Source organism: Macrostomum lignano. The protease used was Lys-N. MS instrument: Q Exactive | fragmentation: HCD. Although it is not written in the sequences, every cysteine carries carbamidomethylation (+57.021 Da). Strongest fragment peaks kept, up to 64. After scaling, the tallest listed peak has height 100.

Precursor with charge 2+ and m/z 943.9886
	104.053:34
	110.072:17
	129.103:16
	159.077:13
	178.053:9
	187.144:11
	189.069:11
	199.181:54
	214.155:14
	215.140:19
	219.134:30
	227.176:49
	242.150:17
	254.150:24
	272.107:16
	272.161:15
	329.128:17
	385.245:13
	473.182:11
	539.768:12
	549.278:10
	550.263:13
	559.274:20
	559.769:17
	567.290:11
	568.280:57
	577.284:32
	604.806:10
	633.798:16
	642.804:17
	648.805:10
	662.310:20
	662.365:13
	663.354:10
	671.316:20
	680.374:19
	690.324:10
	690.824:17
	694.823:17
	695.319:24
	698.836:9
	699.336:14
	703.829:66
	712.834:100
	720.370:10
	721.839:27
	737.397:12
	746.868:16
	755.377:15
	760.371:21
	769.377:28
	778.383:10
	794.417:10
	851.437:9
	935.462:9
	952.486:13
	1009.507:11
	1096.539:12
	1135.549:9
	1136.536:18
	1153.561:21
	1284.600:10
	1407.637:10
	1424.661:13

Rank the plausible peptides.
1) QLTHSLGGGTGSGMGTLLIS	confident

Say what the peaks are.
712.834 b16-H2O++, 568.280 b13-H2O++, 199.181 int. LL-CO, 227.176 int. LL, 104.053 imm. M, 577.284 b13++, 219.134 y2, 769.377 b17-H2O++, 721.839 b16++, 254.150 int. GTL-H2O, 1153.561 b13, 671.316 b15++, 662.310 b15-H2O++, 215.140 int. LT, 680.374 b6, 1136.536 b13-NH3, 242.150 b2, 642.804 b14++, 110.072 imm. H, 633.798 b14-H2O++, 272.161 int. GTL, 214.155 a2, 159.077 int. GT, 550.263 b5-NH3, 952.486 b10, 662.365 b6-H2O, 1424.661 b16-H2O, 385.245 int. GTLL, 1096.539 b12, 737.397 b7, 539.768 b12-H2O++, 1009.507 b11, 189.069 int. GM, 567.290 b5, 187.144 int. LT-CO, 663.354 b6-NH3, 794.417 b8, 1284.600 b14, 549.278 b5-H2O, 720.370 b7-NH3, 778.383 b17++, 851.437 b9, 1135.549 b13-H2O

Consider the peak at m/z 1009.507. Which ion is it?
m/z 1009.507 = b11; the first 11 residues (QLTHSLGGGTG), charge 1+.

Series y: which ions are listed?
y2.

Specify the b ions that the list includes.
b2, b5, b6, b7, b8, b9, b10, b11, b12, b13, b14, b15, b16 and b17.

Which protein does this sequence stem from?
Tubulin domain-containing protein (A0A1I8JKM0), residues 919 to 938 (not unique: other genes encoding it, 35).